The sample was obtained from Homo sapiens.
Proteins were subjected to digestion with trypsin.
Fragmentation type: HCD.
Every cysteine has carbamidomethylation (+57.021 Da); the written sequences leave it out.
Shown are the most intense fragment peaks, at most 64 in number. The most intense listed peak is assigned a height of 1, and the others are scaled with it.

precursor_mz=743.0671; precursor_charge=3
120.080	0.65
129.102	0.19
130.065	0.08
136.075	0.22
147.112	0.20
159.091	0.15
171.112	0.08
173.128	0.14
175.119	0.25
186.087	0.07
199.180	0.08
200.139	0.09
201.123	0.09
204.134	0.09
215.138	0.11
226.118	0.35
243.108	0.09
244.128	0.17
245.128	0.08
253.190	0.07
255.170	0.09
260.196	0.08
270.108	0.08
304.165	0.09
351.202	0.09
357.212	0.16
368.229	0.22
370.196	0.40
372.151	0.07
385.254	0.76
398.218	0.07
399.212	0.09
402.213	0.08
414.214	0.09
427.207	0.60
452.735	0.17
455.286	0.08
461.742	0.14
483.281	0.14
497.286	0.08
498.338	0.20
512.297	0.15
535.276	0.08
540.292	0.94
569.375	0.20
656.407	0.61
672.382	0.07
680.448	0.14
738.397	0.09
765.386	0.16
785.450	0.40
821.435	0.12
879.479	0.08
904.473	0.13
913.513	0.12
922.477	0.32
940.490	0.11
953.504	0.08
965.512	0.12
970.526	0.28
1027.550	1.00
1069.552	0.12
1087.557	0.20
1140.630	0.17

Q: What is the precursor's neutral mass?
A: It comes to 2226.179 Da, via (m/z − 1.00728) × 3.

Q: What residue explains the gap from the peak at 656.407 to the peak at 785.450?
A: Gap: 129.043 | Match: glutamate (E) | Residue mass: 129.043

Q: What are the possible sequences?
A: [Carbamyl]-VFHLPTTTFIGGQESALPLR
Match confidence: high
Runners-up: none

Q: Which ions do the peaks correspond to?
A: 175.119 is y1; 385.254 is y3; 498.338 is y4; 569.375 is y5; 656.407 is y6; 785.450 is y7; 913.513 is y8; 970.526 is y9; 1027.550 is y10; 1140.630 is y11; 427.207 is b3; 540.292 is b4; 738.397 is b6; 940.490 is b8; 1087.557 is b9; 368.229 is y3-NH3; 953.504 is y9-NH3; 821.435 is b7-H2O; 922.477 is b8-H2O; 461.742 is b8-H2O²⁺; 1069.552 is b9-H2O; 535.276 is b9-H2O²⁺; 399.212 is a3; 512.297 is a4; 171.112 is int(IG); 186.087 is int(GQ); 243.108 is int(GGQ); 372.151 is int(GGQE); 398.218 is int(FHL); 120.080 is imm F

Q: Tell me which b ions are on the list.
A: b3, b4, b6, b8 and b9.

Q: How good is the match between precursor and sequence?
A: Calculation gives m/z 743.0672, hence an error of -0.1 ppm.

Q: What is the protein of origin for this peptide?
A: 2-oxoglutarate dehydrogenase complex component E1 (OGDH, Q02218), residues 185 to 204.